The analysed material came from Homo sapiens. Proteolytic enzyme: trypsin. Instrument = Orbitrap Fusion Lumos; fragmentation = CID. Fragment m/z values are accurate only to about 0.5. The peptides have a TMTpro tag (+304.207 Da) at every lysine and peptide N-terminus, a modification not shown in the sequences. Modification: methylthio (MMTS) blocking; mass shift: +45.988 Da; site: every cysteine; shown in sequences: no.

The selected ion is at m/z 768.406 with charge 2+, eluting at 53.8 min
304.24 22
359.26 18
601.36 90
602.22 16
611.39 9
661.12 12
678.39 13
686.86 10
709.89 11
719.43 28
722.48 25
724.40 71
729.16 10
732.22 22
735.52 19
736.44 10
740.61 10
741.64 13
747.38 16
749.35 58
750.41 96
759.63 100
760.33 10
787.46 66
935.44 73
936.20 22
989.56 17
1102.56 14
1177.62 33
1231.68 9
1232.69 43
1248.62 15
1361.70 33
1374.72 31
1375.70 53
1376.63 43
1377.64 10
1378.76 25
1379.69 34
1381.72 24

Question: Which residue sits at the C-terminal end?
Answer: R, arginine.

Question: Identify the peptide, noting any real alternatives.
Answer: {"NQSDADLEALR": "very high"}

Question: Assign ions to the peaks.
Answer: y3 at 359.26, y5 at 601.36, y7 at 787.46, y9 at 989.56, b4 at 749.35, b6 at 935.44, b8 at 1177.62, b9 at 1248.62, b10 at 1361.70, b4-NH3 at 732.22, b9-NH3 at 1231.68, precursor-H2O(2+) at 759.63, y5+i at 602.22

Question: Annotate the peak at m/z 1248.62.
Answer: m/z 1248.62 is b9: the first 9 residues (NQSDADLEA), charge 1+.

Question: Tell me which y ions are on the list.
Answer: y3, y5, y7 and y9.

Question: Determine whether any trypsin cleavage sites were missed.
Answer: No site was missed.

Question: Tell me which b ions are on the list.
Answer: b4, b6, b8, b9 and b10.